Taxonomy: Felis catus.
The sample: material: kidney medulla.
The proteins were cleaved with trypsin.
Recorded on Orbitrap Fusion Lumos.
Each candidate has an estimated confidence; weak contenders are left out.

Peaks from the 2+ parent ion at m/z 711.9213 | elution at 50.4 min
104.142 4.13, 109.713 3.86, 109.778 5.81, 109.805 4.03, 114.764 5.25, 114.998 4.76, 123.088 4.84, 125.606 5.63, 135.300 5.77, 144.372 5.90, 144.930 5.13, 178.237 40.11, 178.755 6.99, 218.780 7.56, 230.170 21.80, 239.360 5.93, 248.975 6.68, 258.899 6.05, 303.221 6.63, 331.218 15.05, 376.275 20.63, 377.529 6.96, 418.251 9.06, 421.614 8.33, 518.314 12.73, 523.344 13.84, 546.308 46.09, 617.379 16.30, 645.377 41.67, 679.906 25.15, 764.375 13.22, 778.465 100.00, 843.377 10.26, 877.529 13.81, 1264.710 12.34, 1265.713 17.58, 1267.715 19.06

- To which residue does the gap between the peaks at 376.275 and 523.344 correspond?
  Gap of 147.069 observed, consistent with residue mass 147.068 for phenylalanine (F).

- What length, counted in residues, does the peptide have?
  The peptide is 9 residues long.

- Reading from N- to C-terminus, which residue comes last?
  That is lysine (K).

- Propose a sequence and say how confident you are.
  (tmt)-TSQVPSAFK(tmt)
Confidence: 0.99

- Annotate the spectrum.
  y5 778.465; b3 546.308; b4 645.377; tag ion 230.170; y1 376.275; a4 617.379; b1 331.218; y2 523.344; y6 877.529; a3 518.314; b2 418.251; a1 303.221

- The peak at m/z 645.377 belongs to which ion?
  What appears at m/z 645.377 is b4, namely the first 4 residues (TSQV), charge 1+.

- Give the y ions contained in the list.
  y1, y2, y5 and y6.

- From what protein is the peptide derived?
  Complement component C9 (C9, A0ABI8A5A3), residues 552 to 560.